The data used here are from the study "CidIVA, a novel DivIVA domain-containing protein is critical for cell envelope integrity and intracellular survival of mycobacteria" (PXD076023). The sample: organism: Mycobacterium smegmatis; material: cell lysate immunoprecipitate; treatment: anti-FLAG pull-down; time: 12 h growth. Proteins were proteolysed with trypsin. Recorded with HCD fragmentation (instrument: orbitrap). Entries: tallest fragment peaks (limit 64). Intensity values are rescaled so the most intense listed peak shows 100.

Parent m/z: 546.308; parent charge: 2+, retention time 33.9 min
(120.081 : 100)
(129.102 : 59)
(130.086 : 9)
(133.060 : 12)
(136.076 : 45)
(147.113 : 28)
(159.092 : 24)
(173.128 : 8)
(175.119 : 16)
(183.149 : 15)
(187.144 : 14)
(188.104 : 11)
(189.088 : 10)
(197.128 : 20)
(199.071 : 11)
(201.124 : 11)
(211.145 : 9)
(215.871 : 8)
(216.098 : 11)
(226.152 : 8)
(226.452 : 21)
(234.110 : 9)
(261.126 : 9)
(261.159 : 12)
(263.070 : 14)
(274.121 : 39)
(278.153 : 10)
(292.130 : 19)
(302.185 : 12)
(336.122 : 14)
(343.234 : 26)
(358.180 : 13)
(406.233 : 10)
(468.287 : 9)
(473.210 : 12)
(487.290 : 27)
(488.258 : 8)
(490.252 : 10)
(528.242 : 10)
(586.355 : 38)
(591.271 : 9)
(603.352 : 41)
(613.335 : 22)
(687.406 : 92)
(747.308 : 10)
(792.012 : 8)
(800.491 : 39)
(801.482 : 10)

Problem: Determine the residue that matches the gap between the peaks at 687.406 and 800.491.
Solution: Gap of 113.085 observed, consistent with residue mass 113.084 for leucine or isoleucine (L/I).

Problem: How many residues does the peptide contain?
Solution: It has 11 residues.

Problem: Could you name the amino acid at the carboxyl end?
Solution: The residue is lysine (K).

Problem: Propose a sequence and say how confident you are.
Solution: GSFLTVGSPVK
Conf.: very high, 99%

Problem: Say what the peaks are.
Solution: 147.113 y1, 343.234 y3, 487.290 y5, 586.355 y6, 687.406 y7, 800.491 y8, 292.130 b3, 129.102 y1-H2O, 130.086 y1-NH3, 274.121 b3-H2O, 173.128 TV-CO internal, 197.128 PV internal, 201.124 TV internal, 261.159 FL internal, 120.081 imm(F)

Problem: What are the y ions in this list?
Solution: y1, y3, y5, y6, y7 and y8.

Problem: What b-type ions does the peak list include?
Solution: b3.

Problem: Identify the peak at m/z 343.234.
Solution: m/z: 343.234 | Ion: y3 | Description: the last 3 residues (PVK), charge 1+